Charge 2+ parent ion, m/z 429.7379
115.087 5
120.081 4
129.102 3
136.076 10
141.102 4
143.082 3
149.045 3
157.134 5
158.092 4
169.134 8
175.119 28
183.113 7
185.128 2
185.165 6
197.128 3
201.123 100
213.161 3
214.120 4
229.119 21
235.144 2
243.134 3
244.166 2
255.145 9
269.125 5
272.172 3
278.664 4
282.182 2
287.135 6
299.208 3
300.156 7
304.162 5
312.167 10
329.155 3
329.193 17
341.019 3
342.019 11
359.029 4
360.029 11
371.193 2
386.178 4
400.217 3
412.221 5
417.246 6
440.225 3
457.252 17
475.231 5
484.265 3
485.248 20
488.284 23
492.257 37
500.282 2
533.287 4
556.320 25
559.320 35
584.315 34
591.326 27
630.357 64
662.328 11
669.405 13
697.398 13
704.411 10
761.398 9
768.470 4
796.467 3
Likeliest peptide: DLAAAIER
Est. probability: 0.99
Mods: none | Theoretical neutral mass: 857.4607 Da | Precursor error: +0.7 ppm | Matched intensity: 46% | Bond coverage: 6 of 7 | Protein: Alanine aminotransferase (aspC, P9WQ91) | Position in protein: 412-419 | Taxon: Mycobacterium tuberculosis | Stretches of unproven order: D1-L2
Assignments:
* 115.087 = int AA-CO
* 143.082 = int AA
* 157.134 = int LA-CO
* 158.092 = y(1)-NH3+
* 175.119 = y(1)+
* 185.128 = int LA
* 201.123 = a(2)+
* 214.120 = int AAA
* 229.119 = b(2)+
* 243.134 = int IE
* 287.135 = y(2)-NH3+
* 300.156 = b(3)+
* 304.162 = y(2)+
* 371.193 = b(4)+
* 400.217 = y(3)-NH3+
* 417.246 = y(3)+
* 488.284 = y(4)+
* 559.320 = y(5)+
* 630.357 = y(6)+
Further peaks fit a co-eluting peptide: GRDGVVIVYGPR (3+), giving y(2)+ 272.172, b(3)+ 329.155, y(3)+ 329.193, b(4)+ 386.178, b(5)+ 485.248, y(4)+ 492.257, b(6)+ 584.315, y(5)+ 591.326, b(7)+ 697.398, y(6)+ 704.411, b(8)+ 796.467

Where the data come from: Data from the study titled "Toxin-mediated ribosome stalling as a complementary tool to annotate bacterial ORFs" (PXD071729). Taxonomy: Mycobacterium tuberculosis H37Rv. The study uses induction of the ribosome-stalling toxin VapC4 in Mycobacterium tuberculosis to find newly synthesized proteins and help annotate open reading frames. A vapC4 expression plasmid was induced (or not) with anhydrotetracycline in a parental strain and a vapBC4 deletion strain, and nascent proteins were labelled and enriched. Digest: trypsin. For these measurements the instrument was Orbitrap Eclipse.